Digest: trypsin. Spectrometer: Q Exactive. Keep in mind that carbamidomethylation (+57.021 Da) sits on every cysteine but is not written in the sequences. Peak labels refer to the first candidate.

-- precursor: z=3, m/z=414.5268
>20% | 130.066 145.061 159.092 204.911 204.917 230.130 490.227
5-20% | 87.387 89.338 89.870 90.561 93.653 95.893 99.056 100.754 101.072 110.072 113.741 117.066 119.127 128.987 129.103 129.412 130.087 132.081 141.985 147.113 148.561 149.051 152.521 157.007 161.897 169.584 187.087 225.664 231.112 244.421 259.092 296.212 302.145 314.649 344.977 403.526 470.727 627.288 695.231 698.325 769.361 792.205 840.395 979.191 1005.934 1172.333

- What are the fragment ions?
  y(1) +K 147.113; y(4) +NND 490.227; y(5) +H 627.288; y(6) +A 698.325; y(7) +A 769.361; y(8) +A 840.395; b(2) +SG 145.061; y(1)-H2O 129.103; y(1)-NH3 130.087; a(2) 117.066; H immonium 110.072; W immonium 159.092

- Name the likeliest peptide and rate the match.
  SGAWAAAHNNDK
Posterior probability: 99%

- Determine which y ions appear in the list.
  y1, y4, y5, y6, y7 and y8.

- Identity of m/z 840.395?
  The signal at m/z 840.395 corresponds to y(8), namely the last 8 residues (AAAHNNDK), charge 1+.

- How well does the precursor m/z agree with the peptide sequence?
  The calculated m/z is 414.5268, so the error is +0.1 ppm.

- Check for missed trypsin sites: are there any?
  No missed cleavages.